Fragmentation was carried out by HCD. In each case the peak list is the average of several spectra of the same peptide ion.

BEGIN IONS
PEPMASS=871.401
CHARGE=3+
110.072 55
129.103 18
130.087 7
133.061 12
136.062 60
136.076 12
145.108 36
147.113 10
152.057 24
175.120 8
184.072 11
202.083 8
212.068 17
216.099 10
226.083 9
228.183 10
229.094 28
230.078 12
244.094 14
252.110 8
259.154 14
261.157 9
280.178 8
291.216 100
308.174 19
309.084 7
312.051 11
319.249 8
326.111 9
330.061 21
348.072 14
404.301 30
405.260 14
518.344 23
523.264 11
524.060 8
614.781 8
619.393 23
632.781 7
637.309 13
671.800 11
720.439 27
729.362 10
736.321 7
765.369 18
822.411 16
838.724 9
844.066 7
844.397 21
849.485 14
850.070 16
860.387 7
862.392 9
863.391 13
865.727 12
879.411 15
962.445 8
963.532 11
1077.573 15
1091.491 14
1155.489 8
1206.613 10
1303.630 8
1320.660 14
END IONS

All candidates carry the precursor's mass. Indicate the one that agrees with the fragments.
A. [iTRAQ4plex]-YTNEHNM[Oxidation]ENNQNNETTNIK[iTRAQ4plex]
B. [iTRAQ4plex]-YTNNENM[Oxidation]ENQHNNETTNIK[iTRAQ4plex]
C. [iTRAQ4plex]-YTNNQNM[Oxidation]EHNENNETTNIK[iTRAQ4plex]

Pick C, [iTRAQ4plex]-YTNNQNM[Oxidation]EHNENNETTNIK[iTRAQ4plex]. b and y ions with a match: 10 for A, 11 for B and 17 for C.

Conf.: 0.99
Labelled peaks: 291.216 y1, 404.301 y2, 518.344 y3, 619.393 y4, 720.439 y5, 849.485 y6, 963.532 y7, 1077.573 y8, 1206.613 y9, 1320.660 y10, 729.362 y11++, 308.174 b1, 523.264 b3, 637.309 b4, 765.369 b5, 879.411 b6, 1155.489 b8, 1303.630 y10-NH3, 862.392 b6-NH3, 962.445 b7-CH4SO, 1091.491 b8-CH4SO, 280.178 a1, 850.070 precursor-CH4SO+++, 865.727 precursor-NH3+++, 216.099 int(TN), 226.083 int(NE-H2O), 229.094 int(NN), 244.094 int(NE), 252.110 int(HN), 110.072 imm. H, 136.076 imm. Y, 145.108 intact tag